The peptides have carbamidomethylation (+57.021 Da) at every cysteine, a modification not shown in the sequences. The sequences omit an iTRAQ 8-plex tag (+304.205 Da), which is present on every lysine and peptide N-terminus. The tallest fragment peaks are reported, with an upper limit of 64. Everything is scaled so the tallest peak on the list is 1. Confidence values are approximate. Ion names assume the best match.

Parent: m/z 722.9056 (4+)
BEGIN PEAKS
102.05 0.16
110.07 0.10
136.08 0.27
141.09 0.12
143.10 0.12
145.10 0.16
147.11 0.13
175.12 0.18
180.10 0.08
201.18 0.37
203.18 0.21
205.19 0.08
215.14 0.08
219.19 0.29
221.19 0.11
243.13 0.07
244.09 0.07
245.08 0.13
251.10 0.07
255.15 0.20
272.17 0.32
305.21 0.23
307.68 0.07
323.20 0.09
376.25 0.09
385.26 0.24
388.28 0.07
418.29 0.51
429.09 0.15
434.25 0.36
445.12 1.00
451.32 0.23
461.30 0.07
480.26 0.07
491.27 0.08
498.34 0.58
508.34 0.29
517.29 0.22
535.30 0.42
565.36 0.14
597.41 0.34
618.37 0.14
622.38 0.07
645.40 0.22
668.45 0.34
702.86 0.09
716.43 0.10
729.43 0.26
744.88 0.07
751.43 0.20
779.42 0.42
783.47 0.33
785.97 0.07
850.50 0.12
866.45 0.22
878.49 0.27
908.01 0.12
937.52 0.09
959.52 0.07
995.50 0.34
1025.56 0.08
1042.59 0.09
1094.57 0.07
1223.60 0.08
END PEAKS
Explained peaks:
175.12	y1
272.17	y2
385.26	y3
498.34	y4
597.41	y5
668.45	y6
783.47	y7
434.25	b1
535.30	b2
779.42	b4
878.49	b5
1025.56	b6
729.43	b7++
785.97	b8++
850.50	b9++
908.01	b10++
255.15	y2-NH3
517.29	b2-H2O
751.43	a4
215.14	internal LE-CO
243.13	internal LE
244.09	internal QD
245.08	internal ED
491.27	internal PFVF
102.05	Imm-E
136.08	Imm-Y
305.21	cleaved tag
Match: ETPFVFKLEDYQDAVIIPR
Est. probability: 99%
Lower-ranked matches: none close
PTMs: only the fixed ones
Precursor error: -0.4 ppm
Explained intensity: 50%
Bond coverage: 16 of 18
Protein match: Endoribonuclease Dicer (Dicer1, A6JER2)
Protein positions: 917-935
Stretches of unproven order: P3-F4, Y11-Q12

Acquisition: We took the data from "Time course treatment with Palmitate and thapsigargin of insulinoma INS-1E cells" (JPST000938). Sample: Rattus rattus. Sample conditions: material: INS-1E insulinoma cells; strain: INS-1E. Protein digestion was performed with trypsin. Instrument: LTQ Orbitrap Velos; fragmentation: HCD.